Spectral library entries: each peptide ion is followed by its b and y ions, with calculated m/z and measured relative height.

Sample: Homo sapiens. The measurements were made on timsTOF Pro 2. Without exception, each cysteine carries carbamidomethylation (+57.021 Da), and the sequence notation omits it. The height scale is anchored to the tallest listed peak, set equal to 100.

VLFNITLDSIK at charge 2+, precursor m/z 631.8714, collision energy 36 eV
260.197 (I=33) "y2"
347.229 (I=64) "y3"
360.228 (I=33) "b3"
462.256 (I=22) "y4"
474.271 (I=11) "b4"
575.340 (I=16) "y5"
676.388 (I=45) "y6"
789.472 (I=94) "y7"
903.515 (I=45) "y8"
1050.583 (I=100) "y9"
1163.667 (I=14) "y10"

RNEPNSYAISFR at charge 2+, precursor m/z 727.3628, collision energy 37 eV
271.151 (I=100) "b2"
322.187 (I=68) "y2"
400.194 (I=61) "b3"
409.219 (I=84) "y3"
593.341 (I=85) "y5"
756.404 (I=13) "y6"
843.436 (I=27) "y7"
861.385 (I=58) "b7"
1054.532 (I=33) "y9"

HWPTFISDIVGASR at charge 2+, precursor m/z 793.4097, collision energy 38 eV
324.146 (I=58) "b2"
421.198 (I=42) "b3"
602.362 (I=50) "y6"
717.389 (I=8) "y7"
804.421 (I=67) "y8"
917.505 (I=29) "y9"
1165.621 (I=57) "y11"
1262.674 (I=100) "y12"

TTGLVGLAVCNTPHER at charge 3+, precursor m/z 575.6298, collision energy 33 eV
304.162 (I=81) "y2"
373.208 (I=100) "b4"
538.273 (I=43) "y4"
542.254 (I=75) "y9++"
598.796 (I=59) "y10++"
639.321 (I=23) "y5"
642.382 (I=38) "b7"
676.841 (I=70) "y12++"
711.364 (I=54) "b14++"
753.364 (I=63) "y6"
913.394 (I=80) "y7"
1012.463 (I=54) "y8"
1083.500 (I=35) "y9"

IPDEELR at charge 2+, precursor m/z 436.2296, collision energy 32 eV
288.203 (I=17) "y2"
417.246 (I=56) "y3"
546.288 (I=17) "y4"
584.256 (I=75) "b5"
661.315 (I=54) "y5"
758.368 (I=100) "y6"

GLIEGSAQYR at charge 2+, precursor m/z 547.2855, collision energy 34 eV
466.241 (I=27) "y3"
537.278 (I=46) "y4"
624.310 (I=26) "y5"
681.331 (I=55) "y6"
810.374 (I=100) "y7"
923.458 (I=30) "y8"

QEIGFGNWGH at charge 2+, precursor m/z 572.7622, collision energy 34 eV
213.098 (I=50) "y2"
399.178 (I=100) "y3"
513.220 (I=53) "y4"
570.242 (I=71) "y5"
717.310 (I=39) "y6"
774.332 (I=55) "y7"
887.416 (I=56) "y8"
1016.458 (I=26) "y9"

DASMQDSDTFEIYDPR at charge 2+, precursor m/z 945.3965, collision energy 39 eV
272.172 (I=82) "y2"
274.103 (I=49) "b3"
387.199 (I=99) "y3"
405.144 (I=37) "b4"
533.202 (I=43) "b5"
550.262 (I=100) "y4"
648.229 (I=51) "b6"
663.346 (I=44) "y5"
735.261 (I=36) "b7"
792.389 (I=65) "y6"
850.288 (I=27) "b8"
939.457 (I=30) "y7"
951.336 (I=20) "b9"
1040.505 (I=10) "y8"
1098.404 (I=35) "b10"
1155.532 (I=67) "y9"
1242.564 (I=15) "y10"
1340.531 (I=19) "b12"
1357.591 (I=32) "y11"
1503.594 (I=8) "b13"
1618.621 (I=15) "b14"

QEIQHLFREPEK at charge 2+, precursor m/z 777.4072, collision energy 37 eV
371.193 (I=17) "b3"
373.208 (I=100) "y3"
636.310 (I=19) "b5"
658.352 (I=47) "y5"
749.394 (I=52) "b6"
805.420 (I=28) "y6"
896.462 (I=28) "b7"
918.504 (I=41) "y7"
1055.563 (I=55) "y8"
1296.706 (I=67) "y10"

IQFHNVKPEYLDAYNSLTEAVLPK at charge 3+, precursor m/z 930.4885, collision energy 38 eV
242.150 (I=62) "b2"
357.250 (I=40) "y3"
389.218 (I=52) "b3"
628.825 (I=57) "b10++"
656.398 (I=100) "y6"
742.880 (I=42) "b12++"
757.445 (I=47) "y7"
778.399 (I=44) "b13++"
867.484 (I=29) "b7"
870.529 (I=29) "y8"
957.562 (I=47) "y9"
1201.124 (I=39) "y21++"
1234.668 (I=50) "y11"
1273.650 (I=8) "b22++"

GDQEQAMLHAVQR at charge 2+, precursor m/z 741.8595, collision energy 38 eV
301.114 (I=40) "b3"
303.178 (I=36) "y2"
402.246 (I=52) "y3"
430.157 (I=36) "b4"
473.283 (I=53) "y4"
558.215 (I=48) "b5"
610.342 (I=47) "y5"
629.253 (I=51) "b6"
723.426 (I=100) "y6"
760.293 (I=48) "b7"
854.466 (I=47) "y7"
873.377 (I=16) "b8"
925.504 (I=21) "y8"
1010.436 (I=42) "b9"
1053.562 (I=66) "y9"
1081.473 (I=52) "b10"
1180.542 (I=33) "b11"
1182.605 (I=26) "y10"

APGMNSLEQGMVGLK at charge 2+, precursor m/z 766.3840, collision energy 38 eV
317.218 (I=100) "y3"
416.287 (I=61) "y4"
547.327 (I=61) "y5"
558.234 (I=75) "b6"
604.349 (I=73) "y6"
671.318 (I=37) "b7"
732.407 (I=69) "y7"
800.361 (I=31) "b8"
861.450 (I=24) "y8"
974.534 (I=48) "y9"
985.441 (I=66) "b10"
1061.566 (I=49) "y10"
1116.481 (I=29) "b11"
1175.609 (I=53) "y11"
1215.550 (I=12) "b12"
1306.649 (I=64) "y12"
1363.671 (I=34) "y13"
1385.655 (I=11) "b14"
1460.724 (I=55) "y14"

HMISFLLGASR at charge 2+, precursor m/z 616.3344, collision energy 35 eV
269.107 (I=100) "b2"
333.188 (I=51) "y3"
390.210 (I=58) "y4"
616.291 (I=73) "b5"
616.378 (I=41) "y6"
729.375 (I=37) "b6"
763.446 (I=51) "y7"
850.478 (I=69) "y8"
963.562 (I=37) "y9"
970.518 (I=52) "b9"
1094.603 (I=15) "y10"